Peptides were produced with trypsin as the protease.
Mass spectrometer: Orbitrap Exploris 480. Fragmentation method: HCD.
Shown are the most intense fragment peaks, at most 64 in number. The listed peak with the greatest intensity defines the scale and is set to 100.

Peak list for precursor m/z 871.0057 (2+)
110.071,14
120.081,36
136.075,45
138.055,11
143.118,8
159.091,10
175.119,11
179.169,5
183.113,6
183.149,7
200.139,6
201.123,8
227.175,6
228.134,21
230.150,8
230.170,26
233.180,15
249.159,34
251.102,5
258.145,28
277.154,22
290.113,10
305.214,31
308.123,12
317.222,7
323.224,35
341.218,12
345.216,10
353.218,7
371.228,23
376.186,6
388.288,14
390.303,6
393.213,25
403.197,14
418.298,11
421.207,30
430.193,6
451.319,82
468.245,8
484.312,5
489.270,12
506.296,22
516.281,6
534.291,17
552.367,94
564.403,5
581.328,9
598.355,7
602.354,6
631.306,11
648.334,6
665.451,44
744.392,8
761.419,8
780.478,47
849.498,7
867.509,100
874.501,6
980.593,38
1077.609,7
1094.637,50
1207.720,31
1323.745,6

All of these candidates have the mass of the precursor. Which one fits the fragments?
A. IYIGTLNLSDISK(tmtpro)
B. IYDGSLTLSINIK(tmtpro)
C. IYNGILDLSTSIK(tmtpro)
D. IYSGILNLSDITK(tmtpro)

D, peptide IYSGILNLSDITK(tmtpro).

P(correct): 99%
Fragment matches:
- 136.075: Imm-Y
- 183.113: int. LS-H2O
- 200.139: int. LN-CO
- 201.123: int. LS
- 227.175: int. IL
- 228.134: int. LN
- 249.159: a2
- 251.102: int. YS
- 258.145: int. SGI
- 277.154: b2
- 290.113: int. YSG-H2O
- 305.214: tag ion
- 308.123: int. YSG
- 341.218: int. ILN
- 371.228: int. SGIL
- 393.213: a4
- 403.197: b4-H2O
- 421.207: b4
- 430.193: int. NLSD
- 451.319: y1
- 506.296: a5
- 516.281: b5-H2O
- 534.291: b5
- 552.367: y2
- 665.451: y3
- 744.392: b7-NH3
- 761.419: b7
- 780.478: y4
- 849.498: y5-H2O
- 867.509: y5
- 874.501: b8
- 980.593: y6
- 1077.609: y7-NH3
- 1094.637: y7
- 1207.720: y8